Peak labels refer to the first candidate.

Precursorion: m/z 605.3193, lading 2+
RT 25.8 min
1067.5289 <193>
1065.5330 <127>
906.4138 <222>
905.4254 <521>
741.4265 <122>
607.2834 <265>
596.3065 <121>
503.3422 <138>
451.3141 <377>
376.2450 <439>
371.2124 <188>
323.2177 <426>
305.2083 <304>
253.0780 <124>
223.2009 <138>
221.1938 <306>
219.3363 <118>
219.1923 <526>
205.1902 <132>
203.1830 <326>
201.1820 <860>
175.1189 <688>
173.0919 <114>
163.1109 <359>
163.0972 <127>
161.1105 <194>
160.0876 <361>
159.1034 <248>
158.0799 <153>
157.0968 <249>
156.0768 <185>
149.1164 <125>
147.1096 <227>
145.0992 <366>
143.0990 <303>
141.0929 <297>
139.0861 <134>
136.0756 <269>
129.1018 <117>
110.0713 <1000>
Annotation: y1 (175.12) | b1 (376.25) | b4 (741.43) | b4^2 (371.21) | parent-18^2 (596.31) | imm(H) (110.07) | imm(Y) (136.08)
Peptide call: (itraq8)-AIDHMYR, very likely, 90%
Modified residues: an iTRAQ 8-plex tag on the N-terminus
Chemical formula: C46[13C]7H84N15[15N]O14S
Precursor mass error: -3.2 ppm
Precursor neutral mass: 1208.624 Da

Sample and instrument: In terms of species, the sample is from Penaeus vannamei. Conditions of this sample: material: hepatopancreas; treatment: white spot syndrome virus infection; time: 12 h post infection. Proteolysis was carried out with trypsin. Spectra were acquired on Q Exactive HF.